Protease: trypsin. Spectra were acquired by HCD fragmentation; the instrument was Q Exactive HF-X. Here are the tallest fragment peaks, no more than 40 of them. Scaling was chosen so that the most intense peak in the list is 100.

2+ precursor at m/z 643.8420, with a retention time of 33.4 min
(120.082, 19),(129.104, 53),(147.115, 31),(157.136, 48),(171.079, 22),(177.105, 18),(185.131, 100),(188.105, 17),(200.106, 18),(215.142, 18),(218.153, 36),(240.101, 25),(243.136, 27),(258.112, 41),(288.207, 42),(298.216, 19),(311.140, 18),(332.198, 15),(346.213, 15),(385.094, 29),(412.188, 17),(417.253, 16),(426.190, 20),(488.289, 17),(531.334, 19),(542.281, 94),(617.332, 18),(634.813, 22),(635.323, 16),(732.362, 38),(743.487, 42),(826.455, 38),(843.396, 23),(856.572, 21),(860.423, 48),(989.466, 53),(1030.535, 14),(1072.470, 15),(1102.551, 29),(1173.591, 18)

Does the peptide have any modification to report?
None.

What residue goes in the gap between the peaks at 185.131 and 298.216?
The gap is 113.085, which matches leucine or isoleucine (L/I), residue mass 113.084.

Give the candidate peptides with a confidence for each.
- IALEQDEAAQAK (99%)

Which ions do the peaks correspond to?
y1-H2O 129.104, y1 147.115, a2 157.136, b2 185.131, int(AQ) 200.106, int(LE-CO) 215.142, y2 218.153, int(EQ-H2O) 240.101, int(LE) 243.136, int(EQ) 258.112, b3 298.216, y3 346.213, y4 417.253, y5 488.289, y6 617.332, p-NH3^2 635.323, y7 732.362, y8-NH3 843.396, y8 860.423, y9 989.466, y10 1102.551, y11 1173.591